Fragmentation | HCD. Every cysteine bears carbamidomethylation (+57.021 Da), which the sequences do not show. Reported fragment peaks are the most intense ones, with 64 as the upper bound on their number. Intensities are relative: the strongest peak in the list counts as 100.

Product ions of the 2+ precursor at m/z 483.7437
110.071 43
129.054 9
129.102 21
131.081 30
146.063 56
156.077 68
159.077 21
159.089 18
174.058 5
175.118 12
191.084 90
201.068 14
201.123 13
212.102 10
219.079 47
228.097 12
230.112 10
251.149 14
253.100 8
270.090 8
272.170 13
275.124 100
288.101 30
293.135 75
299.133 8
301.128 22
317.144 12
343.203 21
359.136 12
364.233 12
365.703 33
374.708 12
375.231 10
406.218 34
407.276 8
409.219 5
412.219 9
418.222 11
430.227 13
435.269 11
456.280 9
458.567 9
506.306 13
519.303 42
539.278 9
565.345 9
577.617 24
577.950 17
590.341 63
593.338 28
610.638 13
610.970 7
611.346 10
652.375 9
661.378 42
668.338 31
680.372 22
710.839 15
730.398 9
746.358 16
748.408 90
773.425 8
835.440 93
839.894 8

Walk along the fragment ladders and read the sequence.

The neutral mass calculated from the precursor m/z 483.7437 and charge 2+ is 965.473 Da.

y ladder, starting at 19.018 for water plus a proton, read from the C-terminus:
y1 156.077: +137.059 = H
y2 293.135: +137.058 = H
y3 406.218: +113.083 = L/I
y4 519.303: +113.085 = L/I
y5 590.341: +71.038 = A
y6 661.378: +71.037 = A
y7 748.408: +87.030 = S
y8 835.440: +87.032 = S
From the last y ion to the intact peptide (MH+): 131.04 = M

Assigned peptide MSSAALIHH, theoretical mass 965.475 Da. Note that the steps do not separate L from I.

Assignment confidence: 99%
Ions assigned: {"y2-H2O": 275.124, "y8": 835.440, "y7": 748.408, "a2": 191.084, "y2": 293.135, "y1": 156.077, "y5": 590.341, "b2": 219.079, "immonium H": 110.071, "y6": 661.378, "y4": 519.303, "y3": 406.218, "y7-H2O^2": 365.703, "b3-H2O": 288.101, "int. SA-CO": 131.081, "int. SA": 159.077, "b2-H2O": 201.068, "int. IH": 251.149, "int. SSAA": 317.144, "b4-H2O": 359.136, "y7^2": 374.708, "int. LIH": 364.233, "int. ALIH": 435.269, "y8^2": 418.222, "int. SAA-H2O": 212.102, "int. SAA": 230.112, "y7-H2O": 730.398, "y8-H2O^2": 409.219}